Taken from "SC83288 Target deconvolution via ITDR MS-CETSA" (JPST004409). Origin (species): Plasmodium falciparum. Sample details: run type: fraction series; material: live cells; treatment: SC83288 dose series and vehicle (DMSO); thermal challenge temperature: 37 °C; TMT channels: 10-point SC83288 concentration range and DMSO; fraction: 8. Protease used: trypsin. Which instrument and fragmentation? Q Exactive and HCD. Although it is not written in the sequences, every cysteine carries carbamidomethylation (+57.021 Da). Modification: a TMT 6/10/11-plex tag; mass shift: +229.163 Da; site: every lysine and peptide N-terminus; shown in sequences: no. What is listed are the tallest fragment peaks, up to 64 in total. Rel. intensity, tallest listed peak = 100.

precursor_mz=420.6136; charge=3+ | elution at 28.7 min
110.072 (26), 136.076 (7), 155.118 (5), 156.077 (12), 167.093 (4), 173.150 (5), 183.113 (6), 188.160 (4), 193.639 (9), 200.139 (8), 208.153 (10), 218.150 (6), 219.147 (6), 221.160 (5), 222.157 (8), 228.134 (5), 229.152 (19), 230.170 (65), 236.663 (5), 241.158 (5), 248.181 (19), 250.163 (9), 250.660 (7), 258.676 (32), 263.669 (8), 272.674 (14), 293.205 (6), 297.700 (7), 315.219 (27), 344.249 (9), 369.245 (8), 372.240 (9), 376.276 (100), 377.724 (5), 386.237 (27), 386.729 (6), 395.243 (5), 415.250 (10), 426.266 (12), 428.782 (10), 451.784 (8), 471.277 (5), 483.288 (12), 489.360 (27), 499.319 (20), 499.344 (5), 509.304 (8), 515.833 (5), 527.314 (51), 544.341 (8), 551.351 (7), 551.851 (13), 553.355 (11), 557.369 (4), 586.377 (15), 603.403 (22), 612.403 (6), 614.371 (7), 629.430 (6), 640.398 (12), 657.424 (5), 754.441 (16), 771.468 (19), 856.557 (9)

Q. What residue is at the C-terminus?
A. Lysine, i.e. K.

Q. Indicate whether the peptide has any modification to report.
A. Nope.

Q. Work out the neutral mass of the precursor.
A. 1258.819 Da, where the mass equals 3 times (m/z − 1.00728).

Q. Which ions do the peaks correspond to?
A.
ion	m/z
b1++	193.639
int. IN-CO	200.139
int. IN	228.134
cleaved tag	230.170
b3-H2O++	263.669
b3++	272.674
y1	376.276
b5-NH3++	377.724
b5++	386.237
b2-NH3	426.266
y2	489.360
b3-NH3	527.314
b3	544.341
y3-NH3	586.377
y3	603.403
a4	629.430
b4-NH3	640.398
b4	657.424
b5-NH3	754.441
b5	771.468

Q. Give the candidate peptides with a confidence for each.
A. RGTINIK (probable, 95%)

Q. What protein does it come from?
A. Endoplasmic reticulum chaperone GRP170 (PF3D7_1344200, C0H5H0), residues 149 to 155.